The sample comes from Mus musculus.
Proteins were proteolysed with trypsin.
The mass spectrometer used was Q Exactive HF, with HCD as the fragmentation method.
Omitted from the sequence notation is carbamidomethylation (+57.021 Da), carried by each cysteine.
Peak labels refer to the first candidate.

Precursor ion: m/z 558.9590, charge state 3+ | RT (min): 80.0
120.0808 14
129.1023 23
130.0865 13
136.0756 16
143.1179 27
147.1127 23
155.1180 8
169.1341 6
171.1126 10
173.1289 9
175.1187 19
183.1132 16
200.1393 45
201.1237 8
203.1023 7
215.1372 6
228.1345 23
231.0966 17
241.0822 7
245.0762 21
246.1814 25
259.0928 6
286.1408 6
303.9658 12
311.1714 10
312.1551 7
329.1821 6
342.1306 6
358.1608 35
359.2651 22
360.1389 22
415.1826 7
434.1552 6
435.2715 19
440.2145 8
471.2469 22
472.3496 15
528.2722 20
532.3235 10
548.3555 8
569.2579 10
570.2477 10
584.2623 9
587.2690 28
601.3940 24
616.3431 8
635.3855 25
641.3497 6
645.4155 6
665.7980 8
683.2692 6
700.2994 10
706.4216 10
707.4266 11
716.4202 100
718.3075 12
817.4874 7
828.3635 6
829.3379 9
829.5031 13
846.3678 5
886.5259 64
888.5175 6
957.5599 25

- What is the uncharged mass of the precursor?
  Result 1673.855 Da; calc: (m/z − 1.00728) × 3.

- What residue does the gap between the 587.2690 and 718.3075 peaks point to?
  The peaks are 131.0385 apart, matching methionine (M) with residue mass 131.0405.

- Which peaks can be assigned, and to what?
  129.1023 -> y(1)-H2O, 130.0865 -> y(1)-NH3, 143.1179 -> internal GL-CO, 147.1127 -> y(1), 171.1126 -> internal GL, 200.1393 -> a(2), 203.1023 -> internal TE-CO, 215.1372 -> internal LT, 228.1345 -> b(2), 231.0966 -> internal TE, 241.0822 -> internal EE-H2O, 245.0762 -> internal DE, 246.1814 -> y(2), 259.0928 -> internal EE, 286.1408 -> internal GLD, 311.1714 -> b(3)-H2O, 312.1551 -> b(3)-NH3, 329.1821 -> b(3), 342.1306 -> internal TEE-H2O, 358.1608 -> internal LDE, 359.2651 -> y(3), 360.1389 -> internal TEE, 415.1826 -> internal GLDE, 440.2145 -> b(4)-H2O, 471.2469 -> internal LDEI, 472.3496 -> y(4), 569.2579 -> b(5)-H2O, 587.2690 -> b(5), 601.3940 -> y(5), 700.2994 -> b(6)-H2O, 716.4202 -> y(6), 718.3075 -> b(6), 828.3635 -> b(8)-H2O, 829.3379 -> b(8)-NH3, 829.5031 -> y(7), 846.3678 -> b(8), 886.5259 -> y(8), 957.5599 -> y(9)

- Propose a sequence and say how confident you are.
  1. NLTEEMAGLDEIIVK (very strong)

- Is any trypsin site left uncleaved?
  No, none.

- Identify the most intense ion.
  For m/z 716.4202, the assignment is y(6): the last 6 residues (DEIIVK), charge 1+.